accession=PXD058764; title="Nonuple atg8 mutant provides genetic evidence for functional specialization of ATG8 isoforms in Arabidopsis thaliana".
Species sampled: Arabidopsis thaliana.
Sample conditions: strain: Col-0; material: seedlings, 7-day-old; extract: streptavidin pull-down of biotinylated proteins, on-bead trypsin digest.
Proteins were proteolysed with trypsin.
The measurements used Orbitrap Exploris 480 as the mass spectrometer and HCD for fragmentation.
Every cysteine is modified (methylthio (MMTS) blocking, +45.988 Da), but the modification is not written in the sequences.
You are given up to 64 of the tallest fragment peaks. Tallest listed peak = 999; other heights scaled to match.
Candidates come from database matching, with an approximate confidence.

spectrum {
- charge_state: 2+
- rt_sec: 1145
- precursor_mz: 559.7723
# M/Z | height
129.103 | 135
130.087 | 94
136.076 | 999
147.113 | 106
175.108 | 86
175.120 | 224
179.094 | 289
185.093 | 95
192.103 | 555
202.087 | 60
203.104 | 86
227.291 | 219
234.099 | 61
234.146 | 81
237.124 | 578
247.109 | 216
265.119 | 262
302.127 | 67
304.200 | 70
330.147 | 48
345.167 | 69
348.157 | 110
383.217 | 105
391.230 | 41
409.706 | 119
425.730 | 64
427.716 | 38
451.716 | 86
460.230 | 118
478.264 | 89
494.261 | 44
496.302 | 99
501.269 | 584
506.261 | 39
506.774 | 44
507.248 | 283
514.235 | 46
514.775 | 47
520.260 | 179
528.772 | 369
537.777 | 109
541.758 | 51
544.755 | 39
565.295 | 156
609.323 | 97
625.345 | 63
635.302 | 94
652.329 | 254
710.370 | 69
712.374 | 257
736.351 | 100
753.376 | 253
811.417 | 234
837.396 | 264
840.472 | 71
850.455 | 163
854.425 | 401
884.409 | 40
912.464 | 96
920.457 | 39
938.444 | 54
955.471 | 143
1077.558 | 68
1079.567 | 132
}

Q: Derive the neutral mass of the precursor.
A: It is 1117.530 Da, since (m/z − 1.00728) × 2 gives that value.

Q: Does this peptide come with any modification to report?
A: Affirmative: citrullination on R9.

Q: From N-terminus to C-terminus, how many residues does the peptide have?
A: 10 residues.

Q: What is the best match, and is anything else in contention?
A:
  YTTTSSSSR(+0.98)K, probability 85%
  something else, probability 15%

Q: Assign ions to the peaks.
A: 136.08 = Y immonium, 237.12 = a2, 854.43 = y8, 837.40 = y8-NH3, 265.12 = b2, 652.33 = y6, 753.38 = y7, 247.11 = b2-H2O, 565.30 = y5, 955.47 = y9, 129.10 = y1-H2O, 348.16 = b3-H2O, 147.11 = y1, 736.35 = y7-NH3, 185.09 = internal-TT-H2O, 635.30 = y6-NH3, 130.09 = y1-NH3, 478.26 = y4, 175.11 = internal-TT-CO, 203.10 = internal-TT, 304.20 = y2, 938.44 = y9-NH3, 391.23 = y3, 427.72 = y8++

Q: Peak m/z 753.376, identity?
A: That's y7 at m/z 753.376, in other words the last 7 residues (TSSSSRK), charge 1+.

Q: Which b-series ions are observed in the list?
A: b2.

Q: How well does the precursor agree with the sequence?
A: The error is +4.4 ppm, given a calculated m/z of 559.7698.

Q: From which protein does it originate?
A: Keratin, type II cytoskeletal 6A (KRT6A, P02538, Homo sapiens), residues 551 to 560 (not unique: other genes encoding it, 1).